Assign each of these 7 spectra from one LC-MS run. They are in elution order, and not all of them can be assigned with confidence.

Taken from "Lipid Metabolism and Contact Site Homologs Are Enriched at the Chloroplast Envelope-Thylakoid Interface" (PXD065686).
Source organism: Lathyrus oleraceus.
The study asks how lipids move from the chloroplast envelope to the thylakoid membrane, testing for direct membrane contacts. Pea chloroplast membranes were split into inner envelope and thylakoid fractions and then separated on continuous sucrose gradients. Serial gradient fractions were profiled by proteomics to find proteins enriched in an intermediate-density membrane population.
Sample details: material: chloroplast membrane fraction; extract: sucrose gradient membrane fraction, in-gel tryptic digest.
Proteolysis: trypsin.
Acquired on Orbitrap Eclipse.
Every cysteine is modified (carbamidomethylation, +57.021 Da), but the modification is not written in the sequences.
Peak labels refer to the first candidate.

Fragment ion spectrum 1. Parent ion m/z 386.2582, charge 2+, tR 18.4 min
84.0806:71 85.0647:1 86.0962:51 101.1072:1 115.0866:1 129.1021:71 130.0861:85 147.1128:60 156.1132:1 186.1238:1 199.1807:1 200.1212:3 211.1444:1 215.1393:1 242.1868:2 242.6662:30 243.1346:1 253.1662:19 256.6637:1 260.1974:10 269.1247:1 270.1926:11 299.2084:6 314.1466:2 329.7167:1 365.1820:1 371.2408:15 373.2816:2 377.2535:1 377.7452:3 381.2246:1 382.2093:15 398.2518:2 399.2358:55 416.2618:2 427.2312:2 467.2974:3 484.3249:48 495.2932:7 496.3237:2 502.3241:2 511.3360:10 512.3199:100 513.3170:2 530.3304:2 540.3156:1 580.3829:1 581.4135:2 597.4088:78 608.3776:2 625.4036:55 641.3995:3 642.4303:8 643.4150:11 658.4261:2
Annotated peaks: no assignments
Call: none found
Neutral mass: 770.502 Da

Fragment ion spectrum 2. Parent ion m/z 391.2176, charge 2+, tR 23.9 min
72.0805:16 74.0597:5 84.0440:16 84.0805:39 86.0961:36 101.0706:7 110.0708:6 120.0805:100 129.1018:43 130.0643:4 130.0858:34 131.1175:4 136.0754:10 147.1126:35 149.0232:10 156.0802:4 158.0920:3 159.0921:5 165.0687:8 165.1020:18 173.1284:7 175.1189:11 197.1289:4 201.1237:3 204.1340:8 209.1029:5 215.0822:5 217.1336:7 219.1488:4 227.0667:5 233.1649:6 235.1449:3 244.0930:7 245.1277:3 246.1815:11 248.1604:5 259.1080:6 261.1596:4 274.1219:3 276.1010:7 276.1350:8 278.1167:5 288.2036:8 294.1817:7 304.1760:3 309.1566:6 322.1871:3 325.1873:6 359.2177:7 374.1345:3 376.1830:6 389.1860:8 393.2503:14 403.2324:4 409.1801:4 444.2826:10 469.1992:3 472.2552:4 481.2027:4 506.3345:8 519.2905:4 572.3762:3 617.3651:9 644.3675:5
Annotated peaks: no assignments
Call: not identified
Neutral mass: 780.421 Da

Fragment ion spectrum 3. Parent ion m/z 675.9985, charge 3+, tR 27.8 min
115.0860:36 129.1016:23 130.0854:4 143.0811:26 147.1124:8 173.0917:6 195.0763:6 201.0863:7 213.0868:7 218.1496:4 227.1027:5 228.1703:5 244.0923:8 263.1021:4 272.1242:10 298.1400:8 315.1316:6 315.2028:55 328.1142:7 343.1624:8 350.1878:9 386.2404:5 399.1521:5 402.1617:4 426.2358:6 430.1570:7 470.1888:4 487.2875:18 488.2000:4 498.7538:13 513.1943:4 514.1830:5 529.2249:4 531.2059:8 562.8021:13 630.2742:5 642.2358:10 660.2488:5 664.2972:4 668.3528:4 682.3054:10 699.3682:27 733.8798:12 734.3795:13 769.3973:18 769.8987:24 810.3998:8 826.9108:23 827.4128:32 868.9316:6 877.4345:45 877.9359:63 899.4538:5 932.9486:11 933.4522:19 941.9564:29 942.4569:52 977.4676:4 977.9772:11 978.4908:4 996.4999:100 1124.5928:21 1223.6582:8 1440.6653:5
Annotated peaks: no assignments
Call: not identified
Neutral mass: 2024.974 Da
Several fragments fit a peptide of similar m/z: AAETDANEVKPEAPDTAPAK [z=3] - b2 143.0811, y1 147.1124, y2 218.1496, b3 272.1242, y3 315.2028, y4 386.2404, y5 487.2875, b5 488.2000, y7 699.3682, y10 996.4999, y11 1124.5928, y12 1223.6582

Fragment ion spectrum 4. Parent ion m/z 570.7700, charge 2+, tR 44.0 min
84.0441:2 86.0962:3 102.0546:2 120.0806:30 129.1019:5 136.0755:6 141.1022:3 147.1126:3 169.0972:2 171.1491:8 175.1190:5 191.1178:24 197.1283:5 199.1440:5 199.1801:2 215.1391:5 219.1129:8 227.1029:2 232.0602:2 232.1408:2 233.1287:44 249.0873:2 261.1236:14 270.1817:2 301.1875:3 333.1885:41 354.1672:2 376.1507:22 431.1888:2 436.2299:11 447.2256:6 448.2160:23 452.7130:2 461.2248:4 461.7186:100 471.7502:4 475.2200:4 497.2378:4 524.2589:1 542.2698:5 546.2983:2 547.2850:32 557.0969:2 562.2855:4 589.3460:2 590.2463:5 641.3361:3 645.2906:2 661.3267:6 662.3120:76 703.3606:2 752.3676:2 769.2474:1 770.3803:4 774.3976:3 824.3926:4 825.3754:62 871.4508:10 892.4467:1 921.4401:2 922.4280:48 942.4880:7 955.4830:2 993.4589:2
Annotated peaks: no assignments
Call: unknown
Neutral mass: 1139.525 Da

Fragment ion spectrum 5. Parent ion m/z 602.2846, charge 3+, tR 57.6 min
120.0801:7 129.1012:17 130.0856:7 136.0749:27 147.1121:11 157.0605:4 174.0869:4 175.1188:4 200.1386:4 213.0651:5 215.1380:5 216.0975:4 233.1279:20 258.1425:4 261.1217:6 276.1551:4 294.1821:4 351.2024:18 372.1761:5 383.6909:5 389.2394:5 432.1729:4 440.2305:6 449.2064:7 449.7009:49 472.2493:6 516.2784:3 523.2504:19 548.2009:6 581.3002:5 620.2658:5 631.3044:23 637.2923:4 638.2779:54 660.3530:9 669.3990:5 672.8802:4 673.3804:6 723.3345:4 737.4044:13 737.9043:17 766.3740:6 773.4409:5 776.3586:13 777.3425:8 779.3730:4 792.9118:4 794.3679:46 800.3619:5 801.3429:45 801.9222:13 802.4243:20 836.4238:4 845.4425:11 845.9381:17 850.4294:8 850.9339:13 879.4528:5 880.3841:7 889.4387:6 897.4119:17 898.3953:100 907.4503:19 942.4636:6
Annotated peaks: no assignments
Call: no confident match
Neutral mass: 1803.832 Da

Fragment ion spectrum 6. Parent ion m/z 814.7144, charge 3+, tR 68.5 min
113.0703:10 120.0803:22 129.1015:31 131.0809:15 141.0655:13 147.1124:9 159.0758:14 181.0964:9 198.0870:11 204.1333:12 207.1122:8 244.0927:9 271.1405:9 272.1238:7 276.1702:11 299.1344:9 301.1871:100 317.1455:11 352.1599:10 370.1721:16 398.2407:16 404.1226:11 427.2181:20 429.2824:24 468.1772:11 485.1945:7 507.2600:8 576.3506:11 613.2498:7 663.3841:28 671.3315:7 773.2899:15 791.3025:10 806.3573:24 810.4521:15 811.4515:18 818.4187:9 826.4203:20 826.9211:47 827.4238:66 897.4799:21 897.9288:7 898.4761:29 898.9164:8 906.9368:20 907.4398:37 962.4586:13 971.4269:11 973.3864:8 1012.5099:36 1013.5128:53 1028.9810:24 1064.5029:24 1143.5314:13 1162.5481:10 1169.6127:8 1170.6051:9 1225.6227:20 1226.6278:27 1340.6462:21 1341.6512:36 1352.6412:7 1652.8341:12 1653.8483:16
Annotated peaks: no assignments
Call: no peptide assigned
Neutral mass: 2441.121 Da
Several fragments fit a peptide of similar m/z: GTGTANQCPTIDGGVDSFSFKPGK [z=3] - y1 147.1124, b2 159.0758, y2 204.1333, y3 301.1871, b4 317.1455, y4 429.2824, y5 576.3506, y6 663.3841, y7 810.4521, y8 897.4799, y9 1012.5099, y12 1225.6227, y13 1340.6462

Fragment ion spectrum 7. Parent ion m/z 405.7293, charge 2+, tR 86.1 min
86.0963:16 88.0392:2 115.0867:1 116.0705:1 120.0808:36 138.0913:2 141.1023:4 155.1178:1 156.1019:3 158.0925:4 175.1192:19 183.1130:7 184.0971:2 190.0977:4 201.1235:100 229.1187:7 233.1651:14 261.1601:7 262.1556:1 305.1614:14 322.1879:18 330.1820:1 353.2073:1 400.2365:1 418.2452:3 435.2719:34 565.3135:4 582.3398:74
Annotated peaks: no assignments
Call: unknown
Neutral mass: 809.444 Da